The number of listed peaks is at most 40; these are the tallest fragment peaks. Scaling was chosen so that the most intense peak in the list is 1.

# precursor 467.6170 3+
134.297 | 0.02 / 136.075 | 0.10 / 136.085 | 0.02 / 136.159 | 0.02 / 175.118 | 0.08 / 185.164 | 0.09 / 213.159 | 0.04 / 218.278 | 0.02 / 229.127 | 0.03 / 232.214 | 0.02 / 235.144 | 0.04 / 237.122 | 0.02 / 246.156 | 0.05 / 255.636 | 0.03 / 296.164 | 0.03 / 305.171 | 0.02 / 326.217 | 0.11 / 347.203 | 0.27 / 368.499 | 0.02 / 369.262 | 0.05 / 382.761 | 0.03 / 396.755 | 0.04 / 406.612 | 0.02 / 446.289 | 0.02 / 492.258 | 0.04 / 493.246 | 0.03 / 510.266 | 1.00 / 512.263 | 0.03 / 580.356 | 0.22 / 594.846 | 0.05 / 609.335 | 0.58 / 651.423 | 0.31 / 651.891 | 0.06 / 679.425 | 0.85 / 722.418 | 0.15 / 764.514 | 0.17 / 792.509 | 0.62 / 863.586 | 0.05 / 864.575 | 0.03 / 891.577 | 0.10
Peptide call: VLRPGGVLVYTAR [firm]
Modifications: none
Chemical formula: C64H109N19O16
Calculated mass: 1399.8300 Da
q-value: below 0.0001
Fragment assignments: 175.118 -> y(1); 246.156 -> y(2); 347.203 -> y(3); 510.266 -> y(4); 255.636 -> y(4)++; 609.335 -> y(5); 305.171 -> y(5)++; 722.418 -> y(6); 594.846 -> y(11)++; 213.159 -> b(2); 369.262 -> b(3); 580.356 -> b(6); 679.425 -> b(7); 792.509 -> b(8); 396.755 -> b(8)++; 891.577 -> b(9); 446.289 -> b(9)++; 229.127 -> y(2)-NH3; 492.258 -> y(4)-H2O; 296.164 -> y(5)-H2O++; 185.164 -> a(2); 764.514 -> a(8); 863.586 -> a(9); 136.075 -> immonium Y

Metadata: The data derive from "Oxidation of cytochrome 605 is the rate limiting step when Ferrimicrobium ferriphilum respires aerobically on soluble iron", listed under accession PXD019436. The sample was sourced from Ferrimicrobium acidiphilum DSM 19497. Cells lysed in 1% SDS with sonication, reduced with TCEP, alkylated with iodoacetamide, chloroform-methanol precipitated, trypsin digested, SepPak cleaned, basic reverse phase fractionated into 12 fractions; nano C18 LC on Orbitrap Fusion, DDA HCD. The proteins were cleaved with trypsin. Setup: Orbitrap Fusion, HCD.